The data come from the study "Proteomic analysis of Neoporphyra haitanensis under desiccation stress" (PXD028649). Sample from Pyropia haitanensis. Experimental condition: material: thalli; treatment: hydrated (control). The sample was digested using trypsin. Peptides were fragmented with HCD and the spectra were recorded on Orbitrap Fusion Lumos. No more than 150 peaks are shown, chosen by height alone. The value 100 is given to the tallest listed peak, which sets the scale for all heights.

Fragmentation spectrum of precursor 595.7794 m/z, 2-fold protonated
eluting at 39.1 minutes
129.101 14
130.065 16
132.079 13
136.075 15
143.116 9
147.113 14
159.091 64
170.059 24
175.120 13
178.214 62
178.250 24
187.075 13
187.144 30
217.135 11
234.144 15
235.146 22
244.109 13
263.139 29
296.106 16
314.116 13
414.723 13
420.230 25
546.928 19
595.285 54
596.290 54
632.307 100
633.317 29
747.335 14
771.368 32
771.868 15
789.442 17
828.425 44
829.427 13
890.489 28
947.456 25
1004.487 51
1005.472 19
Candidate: WGSLDPDWSK
Estimated confidence: 0.99
Could also be: -
Modified residues: none
Explained intensity: 33%
Bond coverage: 7 of 9
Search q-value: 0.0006
Source protein: carbonic anhydrase (A0A075WWF4)
Observed mass: 1189.544 Da
Specificity: one end was not made by the enzyme
Identified fragments:
m/z 147.11: y_1
m/z 234.14: y_2
m/z 420.23: y_3
m/z 632.31: y_5
m/z 747.34: y_6
m/z 947.46: y_8
m/z 1004.49: y_9
m/z 244.11: b_2
m/z 159.09: W immonium